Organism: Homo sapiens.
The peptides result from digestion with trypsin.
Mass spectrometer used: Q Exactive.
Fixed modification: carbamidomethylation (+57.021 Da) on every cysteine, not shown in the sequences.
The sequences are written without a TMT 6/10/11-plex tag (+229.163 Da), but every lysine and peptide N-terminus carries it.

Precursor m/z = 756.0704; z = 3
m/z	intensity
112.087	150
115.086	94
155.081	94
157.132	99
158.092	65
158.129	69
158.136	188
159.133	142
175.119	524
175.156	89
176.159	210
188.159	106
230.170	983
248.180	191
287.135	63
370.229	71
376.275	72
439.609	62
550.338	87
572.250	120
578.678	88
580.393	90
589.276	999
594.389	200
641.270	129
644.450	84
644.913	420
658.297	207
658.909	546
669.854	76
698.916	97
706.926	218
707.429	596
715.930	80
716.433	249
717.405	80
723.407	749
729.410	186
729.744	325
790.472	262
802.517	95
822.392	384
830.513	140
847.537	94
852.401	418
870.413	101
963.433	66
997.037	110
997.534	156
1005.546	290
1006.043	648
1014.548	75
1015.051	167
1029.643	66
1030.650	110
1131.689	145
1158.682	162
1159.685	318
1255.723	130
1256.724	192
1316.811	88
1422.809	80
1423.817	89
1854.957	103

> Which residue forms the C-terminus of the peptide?
It is arginine (R).

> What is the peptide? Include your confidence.
* GKGEKEPPS[Phospho]PGMER: 99%

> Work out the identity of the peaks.
immonium R-NH3 112.087
int PG 155.081
y1-NH3 158.092
y1 175.119
intact tag 230.170
y2-NH3 287.135
y5-NH3 572.250
y5 589.276
b5(2+) 594.389
b2 644.450
y6-H3PO4 658.297
b6(2+) 658.909
y10-H3PO4(2+) 669.854
parent-H3PO4(3+) 723.407
b9-H3PO4(2+) 790.472
a4 802.517
b4 830.513
y8-H3PO4 852.401
b6 1316.811

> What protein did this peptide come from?
Ribosomal RNA processing protein 1 homolog A (RRP1, P56182), residues 375 to 388.

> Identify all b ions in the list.
b2, b4, b5 and b6.

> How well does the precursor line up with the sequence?
The error is +4.3 ppm, given a calculated m/z of 756.0672.

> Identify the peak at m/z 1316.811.
The identity of the m/z 1316.811 peak is b6: the first 6 residues (GKGEKE), charge 1+.